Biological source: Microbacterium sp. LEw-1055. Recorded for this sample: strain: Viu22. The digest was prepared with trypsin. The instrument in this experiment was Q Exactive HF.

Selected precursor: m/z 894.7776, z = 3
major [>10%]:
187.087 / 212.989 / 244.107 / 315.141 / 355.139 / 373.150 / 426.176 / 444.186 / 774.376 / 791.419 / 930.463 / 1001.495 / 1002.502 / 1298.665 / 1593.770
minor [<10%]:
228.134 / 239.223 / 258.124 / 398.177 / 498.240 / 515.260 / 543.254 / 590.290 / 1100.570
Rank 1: EGWAVQDTVDPDRLVAGVPSGTAGER
Match confidence: very likely, 90%
Chemical formula: C114H180N34O41
Calculated monoisotopic mass: 2681.3045 Da
Precursor error: +2.4 ppm
Matched intensity: 78%
Bond coverage: 9 of 25
Stretches of unproven order: E1-W3, Q6-D10, P11-L14, G17-V18, P19-S20, G21-R26
Identified fragments:
| m/z | ion |
|---|---|
| 590.290 | y6 |
| 774.376 | y8 |
| 930.463 | y10 |
| 1001.495 | y11 |
| 1100.570 | y12 |
| 791.419 | y16++ |
| 373.150 | b3 |
| 444.186 | b4 |
| 543.254 | b5 |
| 515.260 | y5-H2O |
| 355.139 | b3-H2O |
| 426.176 | b4-H2O |
| 228.134 | internal VQ |
| 244.107 | internal GW |
| 258.124 | internal WA |
| 1002.502 | y11 M+1 |